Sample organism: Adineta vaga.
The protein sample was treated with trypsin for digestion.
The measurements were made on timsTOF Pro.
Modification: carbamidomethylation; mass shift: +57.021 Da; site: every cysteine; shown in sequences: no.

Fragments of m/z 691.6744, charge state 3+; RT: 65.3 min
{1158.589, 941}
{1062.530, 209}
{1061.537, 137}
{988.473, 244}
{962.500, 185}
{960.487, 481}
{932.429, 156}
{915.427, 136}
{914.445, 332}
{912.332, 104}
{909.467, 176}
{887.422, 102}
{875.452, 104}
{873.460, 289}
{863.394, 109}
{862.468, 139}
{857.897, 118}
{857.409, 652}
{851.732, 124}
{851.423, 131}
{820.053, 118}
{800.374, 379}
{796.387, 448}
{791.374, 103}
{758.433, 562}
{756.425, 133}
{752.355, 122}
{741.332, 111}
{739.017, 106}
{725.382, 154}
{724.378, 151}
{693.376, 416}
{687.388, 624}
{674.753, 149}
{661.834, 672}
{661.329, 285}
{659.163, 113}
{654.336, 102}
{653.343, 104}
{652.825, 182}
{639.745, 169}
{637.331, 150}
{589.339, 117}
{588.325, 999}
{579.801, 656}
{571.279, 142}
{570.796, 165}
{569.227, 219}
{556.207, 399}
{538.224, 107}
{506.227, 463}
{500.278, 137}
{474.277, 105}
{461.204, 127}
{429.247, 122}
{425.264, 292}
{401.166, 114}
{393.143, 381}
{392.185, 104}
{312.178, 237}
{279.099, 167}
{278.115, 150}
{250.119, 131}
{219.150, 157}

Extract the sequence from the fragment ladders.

Precursor at m/z 691.6744 and 3+, hence neutral mass 2072.001 Da.

y series, reading in from the C-terminus, initial value water plus a proton (19.018):
y2 312.178: +293.160 = a gap that may be H + R (this step gives no order)
y3 425.264: +113.086 = L/I
y4 588.325: +163.061 = Y
y5 687.388: +99.063 = V
y6 758.433: +71.045 = A
y7 873.460: +115.027 = D
y8 960.487: +87.027 = S
y9 1061.537: +101.050 = T
y10 1158.589: +97.052 = P
The last y ion falls 914.42 short of MH+, which corresponds to an unassigned stretch

b ladder (N-terminus first), start = proton (1.007):
b(n) 474.277: +473.270 = an unassigned stretch
b(n) 637.331: +163.054 = Y
b(n) 752.355: +115.024 = D
b(n) 915.427: +163.072 = Y

Sequence with mass gaps: [473.270]YDYPTSDAVYL[293.160]. I and L are not distinguished.

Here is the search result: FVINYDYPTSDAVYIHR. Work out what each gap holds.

473.270 = FVIN (calculated 473.264)
293.160 = HR (calculated 293.160)
Calculated mass 2072.000 Da; observed 2072.001 Da.

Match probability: 99%
Ions assigned:
- y2 +HR, 312.178
- y3 +I, 425.264
- y4 +Y, 588.325
- y5 +V, 687.388
- y6 +A, 758.433
- y7 +D, 873.460
- y8 +S, 960.487
- y9 +T, 1061.537
- y10 +P, 1158.589
- y10²⁺, 579.801
- y11²⁺ +Y, 661.329
- y13²⁺ +YD, 800.374
- y14²⁺ +N, 857.409
- b4, 474.277
- b5 +Y, 637.331
- b6 +D, 752.355
- b7 +Y, 915.427
- y10-H2O²⁺, 570.796
- y10-NH3²⁺, 571.279
- y11-NH3²⁺, 652.825
- y13-H2O²⁺, 791.374
- a2, 219.150
- int. NY-CO, 250.119
- int. NY, 278.115
- int. YD, 279.099
- int. NYD, 393.143
- int. PTSD, 401.166
- int. INYD, 506.227
- int. NYDY, 556.207